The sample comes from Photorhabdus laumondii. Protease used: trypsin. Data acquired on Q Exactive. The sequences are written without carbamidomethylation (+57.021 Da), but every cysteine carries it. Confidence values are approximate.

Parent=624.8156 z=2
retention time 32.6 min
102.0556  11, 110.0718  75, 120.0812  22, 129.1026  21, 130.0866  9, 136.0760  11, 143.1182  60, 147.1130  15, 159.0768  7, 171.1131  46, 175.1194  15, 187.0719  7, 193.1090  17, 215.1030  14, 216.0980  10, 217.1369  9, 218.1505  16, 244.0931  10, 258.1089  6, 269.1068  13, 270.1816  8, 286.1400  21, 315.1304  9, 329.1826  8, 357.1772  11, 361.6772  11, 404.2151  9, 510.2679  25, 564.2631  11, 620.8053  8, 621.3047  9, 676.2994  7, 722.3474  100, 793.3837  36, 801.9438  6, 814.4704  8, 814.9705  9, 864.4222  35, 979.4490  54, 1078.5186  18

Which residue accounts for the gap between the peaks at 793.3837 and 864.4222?
Gap: 71.0385 | Match: alanine (A) | Residue mass: 71.0371

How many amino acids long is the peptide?
12 residues in total.

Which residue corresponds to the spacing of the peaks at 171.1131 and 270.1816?
gap=99.0685; residue=valine (V); residue mass=99.0684

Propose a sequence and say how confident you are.
GIVDAAPDSTFR [high, 99%]

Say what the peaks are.
175.12 is y1+, 510.27 is y4+, 722.35 is y6+, 361.68 is y6++, 793.38 is y7+, 864.42 is y8+, 979.45 is y9+, 1078.52 is y10+, 171.11 is b2+, 270.18 is b3+, 143.12 is a2+, 159.08 is DA-CO internal, 187.07 is DA internal, 215.10 is VD internal, 258.11 is DAA internal, 286.14 is VDA internal, 357.18 is VDAA internal, 120.08 is imm(F)